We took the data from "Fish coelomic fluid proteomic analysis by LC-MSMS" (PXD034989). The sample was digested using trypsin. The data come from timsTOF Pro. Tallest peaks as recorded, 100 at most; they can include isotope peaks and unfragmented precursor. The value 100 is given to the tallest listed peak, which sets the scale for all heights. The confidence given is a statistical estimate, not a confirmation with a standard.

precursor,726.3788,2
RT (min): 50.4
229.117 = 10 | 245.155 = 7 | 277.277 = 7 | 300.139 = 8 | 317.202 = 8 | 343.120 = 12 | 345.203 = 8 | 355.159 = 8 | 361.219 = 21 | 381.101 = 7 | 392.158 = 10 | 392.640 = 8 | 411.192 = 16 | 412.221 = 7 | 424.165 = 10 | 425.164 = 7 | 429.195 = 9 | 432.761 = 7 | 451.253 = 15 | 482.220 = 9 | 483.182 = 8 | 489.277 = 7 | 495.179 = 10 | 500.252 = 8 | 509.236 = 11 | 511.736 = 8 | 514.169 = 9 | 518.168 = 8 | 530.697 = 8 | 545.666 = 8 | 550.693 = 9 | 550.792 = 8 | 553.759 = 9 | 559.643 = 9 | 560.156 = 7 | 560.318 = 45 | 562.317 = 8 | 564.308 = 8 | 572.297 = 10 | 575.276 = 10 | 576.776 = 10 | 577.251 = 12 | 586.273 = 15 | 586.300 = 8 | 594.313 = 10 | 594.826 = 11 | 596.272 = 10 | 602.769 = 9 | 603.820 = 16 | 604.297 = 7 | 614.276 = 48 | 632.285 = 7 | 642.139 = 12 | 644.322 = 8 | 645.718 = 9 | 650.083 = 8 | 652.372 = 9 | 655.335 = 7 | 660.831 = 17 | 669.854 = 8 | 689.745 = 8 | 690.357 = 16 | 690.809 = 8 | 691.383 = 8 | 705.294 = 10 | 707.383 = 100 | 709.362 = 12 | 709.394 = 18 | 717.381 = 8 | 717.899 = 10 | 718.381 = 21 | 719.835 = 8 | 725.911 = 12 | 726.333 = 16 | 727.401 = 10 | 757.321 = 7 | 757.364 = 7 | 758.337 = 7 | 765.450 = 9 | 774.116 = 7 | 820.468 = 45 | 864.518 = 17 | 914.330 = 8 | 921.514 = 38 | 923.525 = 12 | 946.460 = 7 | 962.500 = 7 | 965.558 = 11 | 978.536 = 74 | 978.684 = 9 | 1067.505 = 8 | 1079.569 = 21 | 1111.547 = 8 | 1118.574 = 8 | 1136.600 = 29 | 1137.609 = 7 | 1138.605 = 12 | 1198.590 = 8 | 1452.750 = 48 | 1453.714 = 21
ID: IDSGTGTIFAQSVR (firm)
Chemical formula: C62H102N18O22
Calculated monoisotopic mass: 1450.7416 Da
Bond coverage: 10 of 13
Neutral mass: 1450.743 Da
Stretches of unproven order: I1-D2, S12-R14
Peak assignments: 361.219 -> y3+ | 489.277 -> y4+ | 560.318 -> y5+ | 707.383 -> y6+ | 820.468 -> y7+ | 921.514 -> y8+ | 978.536 -> y9+ | 1079.569 -> y10+ | 1136.600 -> y11+ | 229.117 -> b2+ | 632.285 -> b7+ | 690.357 -> y6-NH3+ | 660.831 -> y13-H2O++ | 355.159 -> b4-H2O+ | 614.276 -> b7-H2O+ | 604.297 -> a7+ | 717.381 -> precursor-H2O++ | 1137.609 -> y11+ 13C